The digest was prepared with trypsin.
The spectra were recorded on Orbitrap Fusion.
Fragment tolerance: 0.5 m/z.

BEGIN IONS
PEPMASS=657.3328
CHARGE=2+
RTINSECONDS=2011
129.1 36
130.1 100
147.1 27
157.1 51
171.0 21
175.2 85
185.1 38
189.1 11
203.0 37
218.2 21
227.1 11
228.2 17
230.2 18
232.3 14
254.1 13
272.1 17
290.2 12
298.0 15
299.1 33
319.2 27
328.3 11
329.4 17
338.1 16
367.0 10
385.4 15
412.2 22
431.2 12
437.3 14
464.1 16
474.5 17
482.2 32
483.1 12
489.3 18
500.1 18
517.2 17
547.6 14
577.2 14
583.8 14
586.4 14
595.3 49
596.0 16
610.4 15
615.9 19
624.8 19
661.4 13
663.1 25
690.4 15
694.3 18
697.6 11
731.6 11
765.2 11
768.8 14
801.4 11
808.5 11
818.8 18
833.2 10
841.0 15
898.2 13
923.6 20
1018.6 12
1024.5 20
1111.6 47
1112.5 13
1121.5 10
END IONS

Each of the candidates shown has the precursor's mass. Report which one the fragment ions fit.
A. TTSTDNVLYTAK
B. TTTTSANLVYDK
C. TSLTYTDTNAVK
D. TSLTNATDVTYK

Option A: TTSTDNVLYTAK. Matches (b and y ions) = 12 for A, 3 for B, 3 for C and 4 for D.

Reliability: 0.99
Explained peaks: 129.1 is y1-H2O, 130.1 is y1-NH3, 147.1 is y1, 175.2 is a2, 185.1 is b2-H2O, 203.0 is b2, 218.2 is y2, 272.1 is b3-H2O, 290.2 is b3, 319.2 is y3, 482.2 is y4, 483.1 is y4 isotope, 595.3 is y5, 694.3 is y6, 808.5 is y7, 1024.5 is y9, 1111.6 is y10, 1112.5 is y10 isotope